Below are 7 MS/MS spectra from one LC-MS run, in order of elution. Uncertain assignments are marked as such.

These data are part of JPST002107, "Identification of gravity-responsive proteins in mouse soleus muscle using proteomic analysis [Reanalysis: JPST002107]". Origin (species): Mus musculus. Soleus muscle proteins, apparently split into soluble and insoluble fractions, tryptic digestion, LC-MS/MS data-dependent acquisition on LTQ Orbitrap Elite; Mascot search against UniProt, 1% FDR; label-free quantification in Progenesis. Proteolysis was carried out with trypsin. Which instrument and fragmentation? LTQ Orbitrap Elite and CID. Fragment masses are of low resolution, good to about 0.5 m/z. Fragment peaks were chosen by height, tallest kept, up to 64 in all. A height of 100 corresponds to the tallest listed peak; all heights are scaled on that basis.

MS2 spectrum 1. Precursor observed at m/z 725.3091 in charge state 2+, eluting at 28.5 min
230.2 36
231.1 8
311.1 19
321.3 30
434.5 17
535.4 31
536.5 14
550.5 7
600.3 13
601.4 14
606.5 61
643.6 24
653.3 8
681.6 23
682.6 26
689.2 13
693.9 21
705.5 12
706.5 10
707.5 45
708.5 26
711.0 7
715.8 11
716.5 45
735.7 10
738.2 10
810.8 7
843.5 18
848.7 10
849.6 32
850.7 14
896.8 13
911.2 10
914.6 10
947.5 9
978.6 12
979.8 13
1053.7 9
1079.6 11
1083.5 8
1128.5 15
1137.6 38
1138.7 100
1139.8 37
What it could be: no confident match

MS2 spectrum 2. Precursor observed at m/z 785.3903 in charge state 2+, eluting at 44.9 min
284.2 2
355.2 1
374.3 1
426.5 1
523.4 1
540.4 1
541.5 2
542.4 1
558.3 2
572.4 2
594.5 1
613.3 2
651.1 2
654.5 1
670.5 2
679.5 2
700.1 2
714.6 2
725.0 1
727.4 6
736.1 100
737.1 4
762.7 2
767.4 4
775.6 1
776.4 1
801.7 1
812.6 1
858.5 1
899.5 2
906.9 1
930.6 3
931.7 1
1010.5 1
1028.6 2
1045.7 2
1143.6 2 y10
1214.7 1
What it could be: {"HSMANLENIVNEAK": "probable"}
Chemical formula: C65H108N20O23S; Theoretical neutral mass: 1568.7617 Da; Explained intensity: 1%; Stretches of unproven order: H1-A4, N5-K14

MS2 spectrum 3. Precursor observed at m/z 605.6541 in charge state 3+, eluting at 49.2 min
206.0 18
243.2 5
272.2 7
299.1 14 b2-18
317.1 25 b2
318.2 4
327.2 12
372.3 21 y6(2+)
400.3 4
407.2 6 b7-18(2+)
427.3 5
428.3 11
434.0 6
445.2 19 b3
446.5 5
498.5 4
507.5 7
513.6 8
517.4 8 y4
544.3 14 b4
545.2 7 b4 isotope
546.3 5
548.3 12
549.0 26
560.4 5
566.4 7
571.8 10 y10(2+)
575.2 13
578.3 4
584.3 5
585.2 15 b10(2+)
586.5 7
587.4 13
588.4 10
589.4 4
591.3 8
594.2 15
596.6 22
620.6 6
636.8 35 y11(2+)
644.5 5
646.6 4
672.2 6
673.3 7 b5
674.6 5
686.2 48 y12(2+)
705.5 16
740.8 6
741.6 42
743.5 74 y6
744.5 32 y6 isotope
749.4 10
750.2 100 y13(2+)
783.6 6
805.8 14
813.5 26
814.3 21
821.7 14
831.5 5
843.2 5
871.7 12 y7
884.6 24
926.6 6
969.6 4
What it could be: {"[Carbamidomethyl]-MQQVEASLQPETLRK": "favoured", "M[Carbamidomethyl]QQVEASLQPETLRK": "outside chance"}
The peaks do not settle the modification site.

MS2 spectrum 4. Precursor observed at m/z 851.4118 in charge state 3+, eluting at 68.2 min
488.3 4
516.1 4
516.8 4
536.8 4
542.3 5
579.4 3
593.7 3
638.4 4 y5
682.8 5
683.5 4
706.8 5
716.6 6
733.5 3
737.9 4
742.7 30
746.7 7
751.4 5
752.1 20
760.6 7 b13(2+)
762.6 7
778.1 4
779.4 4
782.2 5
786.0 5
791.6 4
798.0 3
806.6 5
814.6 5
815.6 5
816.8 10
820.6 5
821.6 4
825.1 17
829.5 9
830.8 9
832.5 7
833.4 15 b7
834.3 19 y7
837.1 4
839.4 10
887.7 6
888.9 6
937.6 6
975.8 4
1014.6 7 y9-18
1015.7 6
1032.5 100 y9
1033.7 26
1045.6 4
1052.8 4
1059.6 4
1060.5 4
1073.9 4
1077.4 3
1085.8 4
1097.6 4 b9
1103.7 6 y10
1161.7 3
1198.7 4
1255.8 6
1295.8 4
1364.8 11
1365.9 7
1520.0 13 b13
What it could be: {"ITDRLFSYTYSTAPTPVM[Oxidation]DNSR at M+1": "probable", "ITDRLFSYTYSTAPTP[Oxidation]VMDNSR at M+1": "outside chance"}
The peaks do not settle the modification site.
Chemical formula: C111H171N29O38S; Theoretical neutral mass: 2550.2061 Da; Explained intensity: 33%; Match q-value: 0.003; Stretches of unproven order: I1-S7, Y8-T9, Y10-T12, P14-T15, P16-V17, M18-R22

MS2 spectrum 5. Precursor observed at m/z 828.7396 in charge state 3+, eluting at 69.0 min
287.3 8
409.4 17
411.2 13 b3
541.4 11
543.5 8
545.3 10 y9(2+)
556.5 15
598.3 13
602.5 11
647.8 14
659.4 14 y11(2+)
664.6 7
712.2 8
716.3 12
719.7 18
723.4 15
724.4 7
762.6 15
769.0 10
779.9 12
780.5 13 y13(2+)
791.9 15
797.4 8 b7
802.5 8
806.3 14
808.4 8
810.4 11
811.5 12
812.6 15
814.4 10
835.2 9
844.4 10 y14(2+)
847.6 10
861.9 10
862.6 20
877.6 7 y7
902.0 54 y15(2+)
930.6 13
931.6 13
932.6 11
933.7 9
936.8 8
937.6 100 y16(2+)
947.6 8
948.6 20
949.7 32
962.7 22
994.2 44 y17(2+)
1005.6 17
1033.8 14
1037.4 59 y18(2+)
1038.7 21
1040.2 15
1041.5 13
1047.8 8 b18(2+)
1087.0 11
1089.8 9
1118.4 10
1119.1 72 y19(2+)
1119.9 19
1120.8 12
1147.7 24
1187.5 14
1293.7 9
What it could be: {"SC[Carbamidomethyl]YSLADQLELN[Deamidated]PDFSRPSKR": "favoured", "SC[Carbamidomethyl]YSLADQ[Deamidated]LELNPDFSRPSKR": "outside chance"}
The peaks do not settle the modification site.

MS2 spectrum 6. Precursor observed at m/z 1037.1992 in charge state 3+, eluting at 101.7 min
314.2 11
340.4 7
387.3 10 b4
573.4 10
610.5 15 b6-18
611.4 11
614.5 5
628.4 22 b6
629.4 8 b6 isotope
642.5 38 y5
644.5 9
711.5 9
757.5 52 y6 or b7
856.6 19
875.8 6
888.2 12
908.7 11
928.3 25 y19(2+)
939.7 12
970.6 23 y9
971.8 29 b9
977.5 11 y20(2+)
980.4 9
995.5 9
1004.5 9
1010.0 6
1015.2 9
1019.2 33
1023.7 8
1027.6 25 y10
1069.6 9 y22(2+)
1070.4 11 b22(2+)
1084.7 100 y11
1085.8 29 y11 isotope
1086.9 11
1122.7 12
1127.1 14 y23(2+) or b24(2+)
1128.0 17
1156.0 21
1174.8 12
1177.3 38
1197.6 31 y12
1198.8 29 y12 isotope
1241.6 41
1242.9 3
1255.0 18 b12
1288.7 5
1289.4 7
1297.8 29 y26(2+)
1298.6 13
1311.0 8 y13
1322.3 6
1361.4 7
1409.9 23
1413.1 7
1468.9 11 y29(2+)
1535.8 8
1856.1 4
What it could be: {"GDITKLEVDAIVNAANSSLLGGGGVDGC[Carbamidomethyl]IHR at M+1": "probable"}
Chemical formula: C130H218N40O46S; Theoretical neutral mass: 3107.5670 Da; Explained intensity: 55%; Stretches of unproven order: G1-D2, I3-T4, E7-D9, A10-I11, N13-S18, G23-D26, G27-R31

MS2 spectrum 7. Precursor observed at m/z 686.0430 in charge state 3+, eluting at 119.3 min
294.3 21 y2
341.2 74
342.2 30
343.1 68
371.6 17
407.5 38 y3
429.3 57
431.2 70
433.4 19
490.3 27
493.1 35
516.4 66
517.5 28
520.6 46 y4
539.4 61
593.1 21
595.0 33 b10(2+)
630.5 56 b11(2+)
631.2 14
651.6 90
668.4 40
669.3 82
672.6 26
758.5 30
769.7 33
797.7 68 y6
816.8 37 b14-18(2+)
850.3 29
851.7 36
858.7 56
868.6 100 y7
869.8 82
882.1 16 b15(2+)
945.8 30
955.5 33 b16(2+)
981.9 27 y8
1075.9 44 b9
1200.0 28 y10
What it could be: {"[Carbamidomethyl]-KLDQDTVFALANYILFK": "uncertain", "K[Carbamidomethyl]LDQDTVFALANYILFK": "outside chance", "KLD[Carbamidomethyl]QDTVFALANYILFK": "outside chance"}
The peaks do not settle the modification site.